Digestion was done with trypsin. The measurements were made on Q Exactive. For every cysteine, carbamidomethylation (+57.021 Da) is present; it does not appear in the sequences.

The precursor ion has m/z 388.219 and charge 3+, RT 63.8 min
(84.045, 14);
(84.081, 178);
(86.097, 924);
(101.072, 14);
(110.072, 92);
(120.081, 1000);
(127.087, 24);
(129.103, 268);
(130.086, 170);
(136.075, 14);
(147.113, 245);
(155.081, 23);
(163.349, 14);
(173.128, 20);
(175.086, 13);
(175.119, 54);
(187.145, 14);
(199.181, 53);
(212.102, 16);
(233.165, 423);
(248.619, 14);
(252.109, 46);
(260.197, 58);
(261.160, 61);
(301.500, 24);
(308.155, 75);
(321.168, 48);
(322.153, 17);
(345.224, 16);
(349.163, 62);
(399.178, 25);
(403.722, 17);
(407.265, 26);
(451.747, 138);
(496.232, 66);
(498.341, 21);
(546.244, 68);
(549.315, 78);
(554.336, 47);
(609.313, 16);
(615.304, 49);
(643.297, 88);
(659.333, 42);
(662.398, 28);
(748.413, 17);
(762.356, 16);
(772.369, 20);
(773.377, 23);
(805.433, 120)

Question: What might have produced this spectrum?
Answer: LFPGGHFFIK
Certainty: confident, 99%

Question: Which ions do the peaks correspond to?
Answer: [(84.08, "Imm-K-NH3"), (86.10, "Imm-L/I"), (110.07, "Imm-H"), (120.08, "Imm-F"), (127.09, "internal PG-CO"), (129.10, "y1-H2O+"), (130.09, "y1-NH3+"), (147.11, "y1+"), (155.08, "internal PG"), (212.10, "internal PGG"), (233.17, "a2+"), (252.11, "internal GGH"), (260.20, "y2+"), (261.16, "b2+"), (301.50, "y8+++"), (349.16, "internal PGGH"), (399.18, "internal GGHF"), (407.27, "y3+"), (451.75, "y8++"), (496.23, "internal PGGHF"), (554.34, "y4+"), (609.31, "b6+"), (643.30, "internal PGGHFF"), (748.41, "y6+"), (805.43, "y7+")]